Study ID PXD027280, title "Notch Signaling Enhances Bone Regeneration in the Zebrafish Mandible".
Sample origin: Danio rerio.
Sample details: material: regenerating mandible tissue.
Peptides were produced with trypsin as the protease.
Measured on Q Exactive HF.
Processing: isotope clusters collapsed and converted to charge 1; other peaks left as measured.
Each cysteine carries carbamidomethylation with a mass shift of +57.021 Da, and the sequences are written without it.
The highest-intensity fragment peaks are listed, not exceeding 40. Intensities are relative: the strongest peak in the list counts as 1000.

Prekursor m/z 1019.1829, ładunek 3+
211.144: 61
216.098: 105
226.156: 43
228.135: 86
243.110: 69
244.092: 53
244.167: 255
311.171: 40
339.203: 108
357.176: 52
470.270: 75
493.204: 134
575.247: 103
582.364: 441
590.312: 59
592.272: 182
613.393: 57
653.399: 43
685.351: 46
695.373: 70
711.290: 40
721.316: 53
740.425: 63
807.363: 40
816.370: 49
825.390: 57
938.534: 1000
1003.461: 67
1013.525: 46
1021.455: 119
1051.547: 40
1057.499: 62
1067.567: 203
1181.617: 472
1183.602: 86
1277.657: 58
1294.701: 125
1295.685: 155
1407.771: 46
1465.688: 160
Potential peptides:
1. SYNQVESNVNNALNTLLNEPTSAPLQPK | 0.90
Chemical formula: C131H211N37O47
Calculated monoisotopic mass: 3054.5258 Da
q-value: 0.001
From protein: Uncharacterized protein wu:fc34e06 (wu:fc34e06, A0AC58JRZ0)
Protein's organism: Danio rerio
Observed mass: 3054.527 Da
Order not fixed by the main ion series: S1-Q4, S7-V9, N10-T15, P20-T21, P24-Q26, P27-K28
Identified fragments: {"y2": 244.167, "y5": 582.364, "y6": 653.399, "y7": 740.425, "y9": 938.534, "y10": 1067.567, "y11": 1181.617, "y12": 1294.701, "y13": 1407.771, "b4": 493.204, "b5": 592.272, "b6": 721.316, "b9": 1021.455, "y2-H2O": 226.156, "y12-NH3": 1277.657, "b5-NH3": 575.247, "b9-H2O": 1003.461, "p-NH3^3": 1013.525, "int(PL)": 211.144, "int(NT)": 216.098, "int(QV)": 228.135, "int(NQ)": 243.110, "int(NE)": 244.092, "int(PLQ)": 339.203, "int(QVE)": 357.176}